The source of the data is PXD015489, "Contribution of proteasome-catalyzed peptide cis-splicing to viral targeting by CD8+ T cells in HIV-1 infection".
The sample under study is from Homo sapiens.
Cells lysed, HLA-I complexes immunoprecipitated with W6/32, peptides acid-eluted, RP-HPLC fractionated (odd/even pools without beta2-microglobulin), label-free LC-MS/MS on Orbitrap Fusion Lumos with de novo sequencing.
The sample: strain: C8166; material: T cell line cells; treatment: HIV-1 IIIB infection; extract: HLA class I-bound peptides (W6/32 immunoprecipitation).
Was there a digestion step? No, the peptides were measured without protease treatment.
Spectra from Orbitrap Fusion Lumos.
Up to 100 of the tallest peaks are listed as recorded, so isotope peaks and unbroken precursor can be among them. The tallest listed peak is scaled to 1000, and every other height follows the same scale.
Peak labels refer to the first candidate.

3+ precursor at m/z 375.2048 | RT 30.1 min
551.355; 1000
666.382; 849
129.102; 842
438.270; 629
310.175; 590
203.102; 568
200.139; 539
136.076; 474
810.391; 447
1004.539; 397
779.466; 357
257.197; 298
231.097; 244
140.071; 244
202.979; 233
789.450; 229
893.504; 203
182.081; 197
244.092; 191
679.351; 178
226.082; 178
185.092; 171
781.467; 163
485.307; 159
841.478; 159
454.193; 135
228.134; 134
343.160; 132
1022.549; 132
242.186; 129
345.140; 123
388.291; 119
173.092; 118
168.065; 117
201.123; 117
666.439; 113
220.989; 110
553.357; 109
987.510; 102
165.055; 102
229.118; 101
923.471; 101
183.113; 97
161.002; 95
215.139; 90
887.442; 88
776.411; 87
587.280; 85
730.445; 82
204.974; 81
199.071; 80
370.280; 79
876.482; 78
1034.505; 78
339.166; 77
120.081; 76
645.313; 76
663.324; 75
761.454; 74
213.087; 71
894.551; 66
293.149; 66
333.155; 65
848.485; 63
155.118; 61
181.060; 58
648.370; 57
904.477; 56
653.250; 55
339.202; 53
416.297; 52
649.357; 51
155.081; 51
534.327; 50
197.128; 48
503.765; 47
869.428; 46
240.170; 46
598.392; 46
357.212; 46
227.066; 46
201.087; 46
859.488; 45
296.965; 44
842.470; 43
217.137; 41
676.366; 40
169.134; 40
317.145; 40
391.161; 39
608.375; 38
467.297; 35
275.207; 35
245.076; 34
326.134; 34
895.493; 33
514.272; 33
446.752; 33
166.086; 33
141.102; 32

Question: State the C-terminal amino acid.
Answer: Y (tyrosine).

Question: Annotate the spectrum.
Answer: 182.08 is y1 +Y | 310.18 is y2 +K | 438.27 is y3 +K | 551.36 is y4 +I | 666.38 is y5 +D | 779.47 is y6 +I | 893.50 is y7 +N | 1022.55 is y8 +E | 231.10 is b2 +TE | 345.14 is b3 +N | 293.15 is y2-NH3 | 534.33 is y4-NH3 | 648.37 is y5-H2O | 649.36 is y5-NH3 | 761.45 is y6-H2O | 876.48 is y7-NH3 | 1004.54 is y8-H2O | 213.09 is b2-H2O | 203.10 is a2 | 317.15 is a3 | 200.14 is internal-NI-CO | 201.12 is internal-ID-CO | 226.08 is internal-EN-H2O | 228.13 is internal-NI | 229.12 is internal-ID | 242.19 is internal-IK | 244.09 is internal-EN | 257.20 is internal-KK | 343.16 is internal-NID | 357.21 is internal-DIK | 370.28 is internal-IKK | 485.31 is internal-DIKK | 136.08 is imm Y

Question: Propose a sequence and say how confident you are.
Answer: TENIDIKKY - firm, 99%
Likely also present: TELDLHKRL/3 at m/z 375.55, with 416.30 is y3 | 553.36 is y4 | 666.44 is y5 | 781.47 is y6 | 894.55 is y7